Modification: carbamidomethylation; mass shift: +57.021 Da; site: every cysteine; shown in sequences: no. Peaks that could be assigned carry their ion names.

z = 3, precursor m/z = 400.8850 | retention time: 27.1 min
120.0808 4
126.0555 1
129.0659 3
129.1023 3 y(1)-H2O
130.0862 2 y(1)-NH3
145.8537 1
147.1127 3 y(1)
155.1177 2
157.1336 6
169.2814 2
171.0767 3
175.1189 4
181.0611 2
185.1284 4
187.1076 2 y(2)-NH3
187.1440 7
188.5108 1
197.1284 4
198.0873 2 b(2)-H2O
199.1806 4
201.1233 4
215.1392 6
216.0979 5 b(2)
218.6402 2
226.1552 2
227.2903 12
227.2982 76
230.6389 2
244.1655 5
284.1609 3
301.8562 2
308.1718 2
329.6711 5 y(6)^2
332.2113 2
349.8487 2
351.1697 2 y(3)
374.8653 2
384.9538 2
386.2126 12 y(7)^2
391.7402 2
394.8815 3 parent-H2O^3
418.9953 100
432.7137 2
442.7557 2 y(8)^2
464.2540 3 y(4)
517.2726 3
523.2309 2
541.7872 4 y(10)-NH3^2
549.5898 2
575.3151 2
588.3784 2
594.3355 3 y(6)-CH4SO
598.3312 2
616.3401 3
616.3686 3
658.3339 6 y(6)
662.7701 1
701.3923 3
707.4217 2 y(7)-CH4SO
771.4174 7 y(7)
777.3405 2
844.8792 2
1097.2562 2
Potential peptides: {"TNTLLGHLM(+15.99)GK": 0.99}
Molecular formula: C51H89N15O16S; Calculated mass: 1199.6332 Da; Error: -0.1 ppm; Explained intensity: 18%; Bond coverage: 7 of 10; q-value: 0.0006; Precursor neutral mass: 1199.633 Da

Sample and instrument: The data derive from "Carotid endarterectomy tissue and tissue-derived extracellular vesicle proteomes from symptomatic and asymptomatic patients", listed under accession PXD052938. The sample comes from Homo sapiens. The protein sample was treated with trypsin for digestion. The measurements used Orbitrap Exploris 480 as the mass spectrometer and HCD for fragmentation.